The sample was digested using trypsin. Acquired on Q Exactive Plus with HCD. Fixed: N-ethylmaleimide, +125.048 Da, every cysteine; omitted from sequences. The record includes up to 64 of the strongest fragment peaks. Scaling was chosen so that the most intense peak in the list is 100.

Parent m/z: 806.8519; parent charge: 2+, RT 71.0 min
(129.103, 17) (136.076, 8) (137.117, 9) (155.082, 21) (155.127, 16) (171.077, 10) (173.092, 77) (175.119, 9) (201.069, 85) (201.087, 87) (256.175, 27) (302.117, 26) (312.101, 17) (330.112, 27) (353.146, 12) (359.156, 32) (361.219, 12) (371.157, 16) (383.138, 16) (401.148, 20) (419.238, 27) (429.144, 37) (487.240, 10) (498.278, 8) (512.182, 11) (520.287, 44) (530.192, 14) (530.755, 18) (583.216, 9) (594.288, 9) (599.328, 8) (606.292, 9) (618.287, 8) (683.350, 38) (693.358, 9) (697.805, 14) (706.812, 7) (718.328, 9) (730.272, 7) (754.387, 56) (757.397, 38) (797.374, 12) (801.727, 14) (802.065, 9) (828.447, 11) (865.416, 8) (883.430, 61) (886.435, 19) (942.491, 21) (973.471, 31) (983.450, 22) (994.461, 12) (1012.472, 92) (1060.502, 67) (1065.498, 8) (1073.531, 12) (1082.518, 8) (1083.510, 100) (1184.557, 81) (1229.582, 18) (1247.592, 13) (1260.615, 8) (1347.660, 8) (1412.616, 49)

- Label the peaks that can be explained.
  155.127 y1+ +K[Label:13C(6)15N(2)], 256.175 y2+ +T, 419.238 y3+ +Y, 520.287 y4+ +T, 683.350 y5+ +Y, 754.387 y6+ +A, 883.430 y7+ +E, 1012.472 y8+ +E, 1083.510 y9+ +A, 1184.557 y10+ +T, 1412.616 y11+ +C, 706.812 y11++, 201.087 b2+ +AE, 429.144 b3+ +C, 530.192 b4+ +T, 730.272 b6+ +AE, 137.117 y1-H2O+, 865.416 y7-H2O+, 994.461 y8-H2O+, 1065.498 y9-H2O+, 697.805 y11-H2O++, 512.182 b4-H2O+, 583.216 b5-H2O+, 173.092 a2+, 401.148 a3+, 302.117 int. CT-CO, 312.101 int. CT-H2O, 330.112 int. CT, 136.076 immonium Y

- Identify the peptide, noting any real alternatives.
  AECTAEEAYTYTK[Label:13C(6)15N(2)]
P(correct): 0.99